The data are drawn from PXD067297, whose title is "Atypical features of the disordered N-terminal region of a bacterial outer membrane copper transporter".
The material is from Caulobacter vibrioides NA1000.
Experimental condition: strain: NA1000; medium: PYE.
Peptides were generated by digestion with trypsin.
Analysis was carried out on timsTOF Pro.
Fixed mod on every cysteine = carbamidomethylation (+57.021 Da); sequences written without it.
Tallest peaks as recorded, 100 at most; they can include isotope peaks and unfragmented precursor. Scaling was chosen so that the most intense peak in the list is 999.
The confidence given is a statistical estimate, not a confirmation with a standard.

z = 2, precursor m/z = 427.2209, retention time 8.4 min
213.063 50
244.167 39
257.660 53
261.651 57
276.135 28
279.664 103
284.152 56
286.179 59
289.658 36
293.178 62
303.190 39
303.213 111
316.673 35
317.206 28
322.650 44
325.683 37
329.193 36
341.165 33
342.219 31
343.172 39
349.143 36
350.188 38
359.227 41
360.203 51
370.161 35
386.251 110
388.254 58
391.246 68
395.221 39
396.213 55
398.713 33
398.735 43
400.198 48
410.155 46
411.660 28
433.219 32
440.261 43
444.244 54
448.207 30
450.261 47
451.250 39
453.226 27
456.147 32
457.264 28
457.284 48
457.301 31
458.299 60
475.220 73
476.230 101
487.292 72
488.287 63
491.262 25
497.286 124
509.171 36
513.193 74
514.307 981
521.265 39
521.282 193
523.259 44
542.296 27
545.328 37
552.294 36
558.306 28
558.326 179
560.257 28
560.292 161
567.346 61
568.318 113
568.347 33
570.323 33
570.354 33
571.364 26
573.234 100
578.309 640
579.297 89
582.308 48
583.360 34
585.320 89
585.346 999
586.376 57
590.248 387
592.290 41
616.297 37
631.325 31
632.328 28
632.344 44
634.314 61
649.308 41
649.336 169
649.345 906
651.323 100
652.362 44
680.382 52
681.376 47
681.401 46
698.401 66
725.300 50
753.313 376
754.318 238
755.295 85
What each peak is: 303.21 y2, 521.28 y4, 578.31 y5, 289.66 y5^2, 649.35 y6, 398.71 y7^2, 276.14 b3, 386.25 y3-64, 433.22 y3-17, 514.31 y5-64, 257.66 y5-64^2, 585.35 y6-64, 395.22 precursor-64^2
Proposed peptide: GFAGAM[Oxidation]KR (0.98)
Modifications: oxidation on M6 | Theoretical neutral mass: 852.4276 Da | Error: -0.4 ppm | Explained intensity: 43% | Backbone bonds with an ion: 5 of 7 | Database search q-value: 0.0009 | Protein's organism: Caulobacter vibrioides | Measured neutral mass: 852.427 Da